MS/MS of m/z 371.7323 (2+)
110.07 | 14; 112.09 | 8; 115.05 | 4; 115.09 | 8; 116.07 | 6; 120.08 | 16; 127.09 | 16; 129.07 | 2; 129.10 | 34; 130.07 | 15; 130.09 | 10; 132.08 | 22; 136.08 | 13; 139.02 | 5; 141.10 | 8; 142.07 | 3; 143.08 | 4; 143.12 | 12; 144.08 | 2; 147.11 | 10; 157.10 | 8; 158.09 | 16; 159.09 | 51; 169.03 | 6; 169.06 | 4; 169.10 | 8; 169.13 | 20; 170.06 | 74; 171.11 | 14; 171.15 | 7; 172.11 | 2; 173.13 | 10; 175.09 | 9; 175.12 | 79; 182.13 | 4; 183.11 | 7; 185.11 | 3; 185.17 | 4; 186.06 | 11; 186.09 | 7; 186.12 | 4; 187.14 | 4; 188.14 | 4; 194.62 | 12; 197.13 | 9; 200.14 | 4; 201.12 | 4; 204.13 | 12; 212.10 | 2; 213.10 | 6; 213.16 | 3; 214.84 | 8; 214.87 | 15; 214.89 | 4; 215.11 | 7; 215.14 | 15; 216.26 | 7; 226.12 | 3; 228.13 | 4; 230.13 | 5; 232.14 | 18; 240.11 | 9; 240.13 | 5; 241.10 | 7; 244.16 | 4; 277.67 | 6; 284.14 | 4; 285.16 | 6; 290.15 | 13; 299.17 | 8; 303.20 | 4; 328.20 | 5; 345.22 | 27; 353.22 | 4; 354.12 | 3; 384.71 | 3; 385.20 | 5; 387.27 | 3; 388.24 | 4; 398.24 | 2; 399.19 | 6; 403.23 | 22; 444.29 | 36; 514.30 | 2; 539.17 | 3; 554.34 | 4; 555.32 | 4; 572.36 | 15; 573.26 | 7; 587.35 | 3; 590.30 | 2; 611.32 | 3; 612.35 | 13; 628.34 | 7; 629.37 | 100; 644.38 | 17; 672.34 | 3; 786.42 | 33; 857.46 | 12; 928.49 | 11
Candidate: IGQVIGR
P(correct): 0.99
Modified residues: none | Elemental formula: C32H59N11O9 | Calculated monoisotopic mass: 741.4497 Da | Precursor mass error: +0.4 ppm | Matched intensity: 31% | Bond coverage: 6 of 6 | Protein: Fibronectin type III-like domain-containing protein (LOC100826449, I1IF60) | Residues: 131-137 | Taxon: Brachypodium distachyon | Measured neutral mass: 741.450 Da | Residues the ladder does not order: none
Explained peaks:
ion	m/z
y1	175.12
y2	232.14
y3	345.22
y4	444.29
y6	629.37
b2	171.11
b3	299.17
b4	398.24
y1-17	158.09
y2-17	215.11
y3-17	328.20
y5-17	555.32
y6-17	612.35
a2	143.12
int(GQV)	285.16
R-17 immonium	112.09

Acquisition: In terms of species, the sample is from Brachypodium distachyon. Recorded for this sample: material: leaf; health: healthy; extract: co-immunoprecipitation eluate, in-gel trypsin digest. The peptides result from digestion with trypsin. Measurements were performed with Q Exactive HF as the instrument. Processing: isotope clusters collapsed and converted to charge 1; other peaks left as measured.